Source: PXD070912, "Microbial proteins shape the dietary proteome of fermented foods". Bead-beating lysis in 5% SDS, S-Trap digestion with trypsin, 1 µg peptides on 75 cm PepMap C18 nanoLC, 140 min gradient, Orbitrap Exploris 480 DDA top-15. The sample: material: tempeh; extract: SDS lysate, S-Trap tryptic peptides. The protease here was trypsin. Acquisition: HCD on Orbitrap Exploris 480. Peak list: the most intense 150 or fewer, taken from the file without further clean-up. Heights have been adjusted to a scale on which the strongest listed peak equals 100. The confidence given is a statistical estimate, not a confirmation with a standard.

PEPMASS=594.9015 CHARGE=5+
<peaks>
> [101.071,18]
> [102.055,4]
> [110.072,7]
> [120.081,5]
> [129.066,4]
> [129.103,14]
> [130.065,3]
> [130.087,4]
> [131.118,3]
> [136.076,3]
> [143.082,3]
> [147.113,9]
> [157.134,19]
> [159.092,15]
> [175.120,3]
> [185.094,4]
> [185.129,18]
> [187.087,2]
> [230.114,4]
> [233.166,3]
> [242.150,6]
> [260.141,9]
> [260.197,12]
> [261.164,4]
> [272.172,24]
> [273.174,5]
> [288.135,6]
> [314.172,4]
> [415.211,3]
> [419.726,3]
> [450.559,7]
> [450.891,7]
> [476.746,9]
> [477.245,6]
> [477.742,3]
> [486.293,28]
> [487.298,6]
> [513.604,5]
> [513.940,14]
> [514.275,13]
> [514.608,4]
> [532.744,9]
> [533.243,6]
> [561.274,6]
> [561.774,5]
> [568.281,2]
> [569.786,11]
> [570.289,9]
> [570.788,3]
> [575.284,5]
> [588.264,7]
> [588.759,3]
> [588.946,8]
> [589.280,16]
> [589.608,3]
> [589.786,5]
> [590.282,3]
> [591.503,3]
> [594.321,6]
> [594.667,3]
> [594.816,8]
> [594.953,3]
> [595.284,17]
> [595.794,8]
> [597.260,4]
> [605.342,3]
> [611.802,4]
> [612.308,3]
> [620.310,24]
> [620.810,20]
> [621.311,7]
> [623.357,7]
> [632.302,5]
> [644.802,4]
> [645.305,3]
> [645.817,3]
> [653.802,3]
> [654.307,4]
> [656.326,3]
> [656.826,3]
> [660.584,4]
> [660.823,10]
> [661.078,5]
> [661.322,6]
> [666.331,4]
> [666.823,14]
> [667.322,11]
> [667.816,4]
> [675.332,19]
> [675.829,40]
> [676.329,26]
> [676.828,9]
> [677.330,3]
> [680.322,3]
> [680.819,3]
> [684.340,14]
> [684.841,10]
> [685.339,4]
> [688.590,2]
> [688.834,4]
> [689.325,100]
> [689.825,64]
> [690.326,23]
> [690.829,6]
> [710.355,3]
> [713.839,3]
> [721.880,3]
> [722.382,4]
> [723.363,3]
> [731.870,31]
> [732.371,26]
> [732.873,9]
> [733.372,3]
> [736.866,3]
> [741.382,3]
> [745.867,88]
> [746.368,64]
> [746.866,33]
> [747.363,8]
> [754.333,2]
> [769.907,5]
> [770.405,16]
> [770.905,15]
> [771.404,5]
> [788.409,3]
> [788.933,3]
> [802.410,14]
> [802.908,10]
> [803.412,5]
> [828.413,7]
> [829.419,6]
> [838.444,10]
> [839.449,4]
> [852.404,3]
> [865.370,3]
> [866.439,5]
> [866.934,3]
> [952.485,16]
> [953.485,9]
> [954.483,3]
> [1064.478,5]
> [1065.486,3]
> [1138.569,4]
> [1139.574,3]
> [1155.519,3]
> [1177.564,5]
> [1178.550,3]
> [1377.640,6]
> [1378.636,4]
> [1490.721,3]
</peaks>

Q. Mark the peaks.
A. 101.071 -> Imm-Q | 102.055 -> Imm-E | 110.072 -> Imm-H | 129.103 -> y1-H2O | 130.087 -> y1-NH3 | 147.113 -> y1 | 157.134 -> a2 | 159.092 -> Imm-W | 185.129 -> b2 | 230.114 -> internal QT | 242.150 -> internal IQ | 260.141 -> internal TW-CO | 260.197 -> y2 | 288.135 -> internal TW | 314.172 -> b3 | 419.726 -> y7++ | 476.746 -> y8++ | 477.245 -> internal HPEL | 486.293 -> y4 | 487.298 -> y4 M+1 | 561.274 -> y9-NH3++ | 561.774 -> y9-NH3++ M+1 | 569.786 -> y9++ | 570.289 -> y9++ M+1 | 570.788 -> y9++ M+2 | 605.342 -> y5-H2O | 611.802 -> y10-NH3++ | 612.308 -> y10-NH3++ M+1 | 620.310 -> y10++ | 620.810 -> y10++ M+1 | 621.311 -> y10++ M+2 | 623.357 -> y5 | 632.302 -> b11++ | 675.332 -> y11-H2O++ | 675.829 -> y11-NH3++ | 676.329 -> y11-NH3++ M+1 | 676.828 -> y11-NH3++ M+2 | 677.330 -> y11-NH3++ M+3 | 680.322 -> b13-H2O++ | 680.819 -> b13-H2O++ M+1 | 684.340 -> y11++ | 684.841 -> y11++ M+1 | 685.339 -> y11++ M+2 | 689.325 -> b13++ | 689.825 -> b13++ M+1 | 690.326 -> b13++ M+2 | 690.829 -> b13++ M+3 | 731.870 -> y12-H2O++ | 732.371 -> y12-H2O++ M+1 | 732.873 -> y12-H2O++ M+2 | 733.372 -> y12-H2O++ M+3 | 736.866 -> b14-H2O++ | 745.867 -> b14++ | 746.368 -> b14++ M+1 | 746.866 -> b14++ M+2 | 747.363 -> b14++ M+3 | 802.410 -> b15++ | 802.908 -> b15++ M+1 | 803.412 -> b15++ M+2 | 838.444 -> y7 | 839.449 -> y7 M+1 | 866.439 -> b16++ | 866.934 -> b16++ M+1 | 952.485 -> y8 | 953.485 -> y8 M+1 | 954.483 -> y8 M+2 | 1138.569 -> y9 | 1139.574 -> y9 M+1 | 1377.640 -> b13 | 1378.636 -> b13 M+1 | 1490.721 -> b14

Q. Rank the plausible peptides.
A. ALEPDHRVESEGGLIQTWNSQHPELK
Certainty: 0.99
Alternative assignments: none close

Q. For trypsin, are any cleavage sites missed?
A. The count is 1, after R7.